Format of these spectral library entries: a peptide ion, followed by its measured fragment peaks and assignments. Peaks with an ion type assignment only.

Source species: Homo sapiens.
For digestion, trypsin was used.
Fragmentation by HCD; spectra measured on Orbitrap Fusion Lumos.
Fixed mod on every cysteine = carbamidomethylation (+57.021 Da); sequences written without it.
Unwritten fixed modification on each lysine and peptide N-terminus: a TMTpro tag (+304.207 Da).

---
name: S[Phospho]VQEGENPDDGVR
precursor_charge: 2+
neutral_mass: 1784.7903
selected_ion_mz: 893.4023
mzs: [175.119,305.214,331.208,446.235,473.304,601.362,658.314,730.404,755.330,772.356,844.411,916.468,958.419,1030.510,1087.462,1128.486,1198.493,1215.519,1242.588,1314.587,1357.614]
intensities: [0.040,0.018,0.272,0.106,0.036,0.022,0.047,0.027,0.013,0.039,1.000,0.032,0.065,0.051,0.035,0.013,0.014,0.032,0.042,0.041,0.074]
ann: ["y1+","tag ion","y3+","y4+","b2-H3PO4+","b3-H3PO4+","y6+","b4-H3PO4+","y7-NH3+","y7+","prec-H3PO4++","b6-H3PO4+","y9+","b7-H3PO4+","y10+","b7+","y11-NH3+","y11+","b9-H3PO4+","y12+","b10-H3PO4+"]
Estimated confidence: 99%

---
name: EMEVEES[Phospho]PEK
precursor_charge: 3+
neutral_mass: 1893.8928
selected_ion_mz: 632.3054
mzs: [305.214,339.211,373.722,434.257,438.243,451.320,562.351,565.297,580.362,599.645,599.980,666.344,677.414,694.339,746.436,765.412,793.407,875.477,894.454,922.449,1004.520,1051.492,1120.512]
intensities: [0.100,0.363,0.254,0.203,0.086,0.864,0.200,0.225,0.445,0.054,0.093,0.082,0.229,1.000,0.067,0.081,0.543,0.172,0.054,0.486,0.065,0.073,0.175]
ann: ["tag ion","y3++","y4-H3PO4++","b1+","y5-H3PO4++","y1+","y2-H2O+","b2+","y2+","prec-H3PO4+++","prec-H3PO4+++ isotope","a3+","y3+","b3+","y4-H3PO4+","a4+","b4+","y5-H3PO4+","a5+","b5+","y6-H3PO4+","b6+","b7-H3PO4+"]
Estimated confidence: 99%

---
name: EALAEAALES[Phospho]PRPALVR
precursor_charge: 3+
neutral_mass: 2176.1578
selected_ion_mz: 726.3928
mzs: [175.119,404.761,434.257,439.271,503.792,505.294,555.360,618.377,631.371,689.414,693.733,762.919,787.952,808.513,818.456,823.471,889.495,903.505,953.038,1073.614,1271.676]
intensities: [0.057,0.170,0.020,0.017,0.016,0.018,0.047,0.025,0.023,0.027,1.000,0.015,0.012,0.013,0.029,0.038,0.032,0.018,0.044,0.015,0.037]
ann: ["y1+","y7++","b1+","y8-H3PO4++","y9-H3PO4++","b2+","y5+","b3+","y12-H3PO4++","b4+","prec-H3PO4+++","b12-H3PO4++","y15-H3PO4++","y7+","b5+","y16-H3PO4++","b6+","b15-H3PO4++","b16-H3PO4++","b8+","b10-H3PO4+"]
Estimated confidence: 99%

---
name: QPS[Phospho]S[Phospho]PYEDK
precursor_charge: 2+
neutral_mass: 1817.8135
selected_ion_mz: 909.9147
mzs: [305.214,405.278,433.272,451.319,566.346,599.346,695.388,955.502,1024.521,1288.571]
intensities: [0.120,0.138,1.000,0.214,0.098,0.055,0.069,0.205,0.074,0.056]
ann: ["tag ion","a1+","b1+","y1+","y2+","b3-H3PO4+","y3+","y5+","y6-H3PO4+","y8-H3PO4+"]
Estimated confidence: 98%

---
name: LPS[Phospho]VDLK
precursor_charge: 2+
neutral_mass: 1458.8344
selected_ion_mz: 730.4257
mzs: [305.213,390.303,418.298,451.319,564.403,584.372,679.429,681.435,683.439,778.497,798.466,847.518,896.443,911.549,944.571,1042.549]
intensities: [0.112,0.167,0.634,0.149,0.178,0.040,0.058,1.000,0.029,0.050,0.084,0.022,0.019,0.028,0.640,0.041]
ann: ["tag ion","a1+","b1+","y1+","y2+","b3-H3PO4+","y3+","prec-H3PO4++","b4-H3PO4+","y4+","b5-H3PO4+","y5-H3PO4+","b5+","b6-H3PO4+","y6-H3PO4+","y6+"]
Estimated confidence: 99%